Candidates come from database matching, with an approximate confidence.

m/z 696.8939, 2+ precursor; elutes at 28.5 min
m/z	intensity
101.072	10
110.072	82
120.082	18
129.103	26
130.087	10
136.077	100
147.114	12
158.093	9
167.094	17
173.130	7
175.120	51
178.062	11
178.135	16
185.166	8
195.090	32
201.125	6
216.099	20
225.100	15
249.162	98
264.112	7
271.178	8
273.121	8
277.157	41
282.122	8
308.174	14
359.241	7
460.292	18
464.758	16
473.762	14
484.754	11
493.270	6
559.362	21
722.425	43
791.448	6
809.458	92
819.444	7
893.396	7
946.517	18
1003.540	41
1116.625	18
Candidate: LYLGHSYVTAIR
ID confidence: secure, 99%
Mods: none; Calculated mass: 1391.7561 Da; Error: +12.3 ppm; Intensity explained: 83%; Backbone bonds with an ion: 9 of 11; Neutral mass: 1391.773 Da; Order not fixed by the main ion series: L1-Y2, A10-I11
Peak identities:
- 110.072: Imm-H
- 136.077: Imm-Y
- 158.093: y1-NH3+
- 167.094: int GH-CO
- 173.130: int VT-CO
- 175.120: y1+
- 195.090: int GH
- 201.125: int VT
- 225.100: int HS
- 249.162: a2+
- 264.112: int GHS-H2O
- 271.178: y2-NH3+
- 277.157: b2+
- 282.122: int GHS
- 308.174: int LGH
- 359.241: y3+
- 460.292: y4+
- 464.758: y8-H2O++
- 473.762: y8++
- 493.270: y9-H2O++
- 559.362: y5+
- 722.425: y6+
- 791.448: y7-H2O+
- 809.458: y7+
- 946.517: y8+
- 1003.540: y9+
- 1116.625: y10+

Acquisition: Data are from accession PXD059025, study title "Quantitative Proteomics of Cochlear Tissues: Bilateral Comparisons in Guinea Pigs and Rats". The study's record names Rattus norvegicus and Cavia porcellus. Sample details: run type: fraction series; material: cochlea (whole tissue); health: healthy; extract: SDS-PAGE in-gel trypsin digest; fraction: gel slice 4. enzyme=trypsin. The instrument was Q Exactive, and the fragmentation method was HCD.